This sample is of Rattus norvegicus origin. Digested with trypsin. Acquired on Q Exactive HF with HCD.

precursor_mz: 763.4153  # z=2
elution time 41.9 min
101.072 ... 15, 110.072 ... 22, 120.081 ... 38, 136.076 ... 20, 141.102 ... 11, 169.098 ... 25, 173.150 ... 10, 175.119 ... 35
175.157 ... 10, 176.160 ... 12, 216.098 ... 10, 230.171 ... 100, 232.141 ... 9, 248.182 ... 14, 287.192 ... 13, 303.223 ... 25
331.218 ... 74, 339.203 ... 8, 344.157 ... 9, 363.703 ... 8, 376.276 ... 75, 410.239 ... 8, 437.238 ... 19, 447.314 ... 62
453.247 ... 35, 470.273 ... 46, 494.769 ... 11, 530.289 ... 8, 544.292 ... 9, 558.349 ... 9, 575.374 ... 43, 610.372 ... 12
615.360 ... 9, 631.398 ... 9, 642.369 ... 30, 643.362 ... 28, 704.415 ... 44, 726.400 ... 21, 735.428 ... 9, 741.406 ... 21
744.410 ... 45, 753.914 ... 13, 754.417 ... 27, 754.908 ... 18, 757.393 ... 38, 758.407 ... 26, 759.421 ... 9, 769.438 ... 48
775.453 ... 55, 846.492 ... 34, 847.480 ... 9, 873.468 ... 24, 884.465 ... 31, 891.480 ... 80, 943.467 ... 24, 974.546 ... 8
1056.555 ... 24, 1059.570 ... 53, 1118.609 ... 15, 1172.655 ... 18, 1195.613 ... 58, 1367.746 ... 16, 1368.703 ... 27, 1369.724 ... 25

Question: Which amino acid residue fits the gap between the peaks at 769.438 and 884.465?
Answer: The peaks are 115.027 apart, matching aspartate (D) with residue mass 115.027.

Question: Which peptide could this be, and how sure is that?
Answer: [+229.1629]-TPVDDWIPPTR [secure, 99%]

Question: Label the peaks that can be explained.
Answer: 230.171 (tag ion); 331.218 (b1); 1195.613 (y10); 769.438 (y6); 470.273 (y4); 757.393 (b5); 453.247 (y4-NH3); 175.119 (y1); 884.465 (y7); 642.369 (b4); 754.417 (p-H2O²⁺); 303.223 (a1); 943.467 (b6); 1056.555 (b7); 754.908 (p-NH3²⁺)
Probable second peptide in the scan: [+229.1629]-EQGVTFPAIGSQAAEQAK[+229.1629], charge 3, m/z 764.09; its peaks: 376.276 (y1); 447.314 (y2); 544.292 (b3); 575.374 (y3); 643.362 (b4); 704.415 (y4); 744.410 (b5); 775.453 (y5); 846.492 (y6); 891.480 (b6); 974.546 (y7); 1059.570 (b8); 1172.655 (b9)